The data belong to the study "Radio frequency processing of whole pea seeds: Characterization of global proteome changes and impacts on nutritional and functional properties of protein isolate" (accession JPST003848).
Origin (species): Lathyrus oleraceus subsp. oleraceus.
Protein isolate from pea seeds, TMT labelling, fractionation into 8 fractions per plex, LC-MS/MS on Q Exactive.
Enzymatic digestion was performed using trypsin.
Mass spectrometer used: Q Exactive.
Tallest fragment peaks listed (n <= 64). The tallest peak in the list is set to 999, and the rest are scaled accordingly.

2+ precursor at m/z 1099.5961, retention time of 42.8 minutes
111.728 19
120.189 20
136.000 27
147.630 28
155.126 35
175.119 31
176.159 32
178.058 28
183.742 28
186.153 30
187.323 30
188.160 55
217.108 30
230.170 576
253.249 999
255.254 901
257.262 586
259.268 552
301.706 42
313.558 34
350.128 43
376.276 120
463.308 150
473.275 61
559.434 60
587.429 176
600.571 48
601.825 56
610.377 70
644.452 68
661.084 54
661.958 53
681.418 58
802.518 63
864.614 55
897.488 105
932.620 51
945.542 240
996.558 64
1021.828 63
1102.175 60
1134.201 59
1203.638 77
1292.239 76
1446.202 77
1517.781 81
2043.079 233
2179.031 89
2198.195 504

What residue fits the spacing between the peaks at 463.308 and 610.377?
Measured gap 147.069 versus residue mass 147.068: a match to phenylalanine (F).

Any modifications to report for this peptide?
The answer is yes: a TMT 6/10/11-plex tag on the N-terminus, a TMT 6/10/11-plex tag on K1 and a TMT 6/10/11-plex tag on K14.

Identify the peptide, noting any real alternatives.
(+229.16)-K(+229.16)GGEDQEVSEAFSK(+229.16) - confident

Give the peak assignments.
[(230.170, "cleaved tag"), (376.276, "y1"), (463.308, "y2"), (559.434, "a1"), (587.429, "b1"), (601.825, "b7^2"), (610.377, "y3"), (644.452, "b2"), (681.418, "y4"), (897.488, "y6"), (945.542, "b5"), (996.558, "y7"), (1517.781, "b10"), (2198.195, "precursor")]

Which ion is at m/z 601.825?
The peak at m/z 601.825 is assigned to b7^2, which represents the first 7 residues (KGGEDQE), charge 2+.

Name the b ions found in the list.
b1, b2, b5, b7 and b10.

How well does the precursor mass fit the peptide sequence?
Compared with the calculated m/z (1099.5990), the error amounts to -2.7 ppm.

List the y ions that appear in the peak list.
y1, y2, y3, y4, y6 and y7.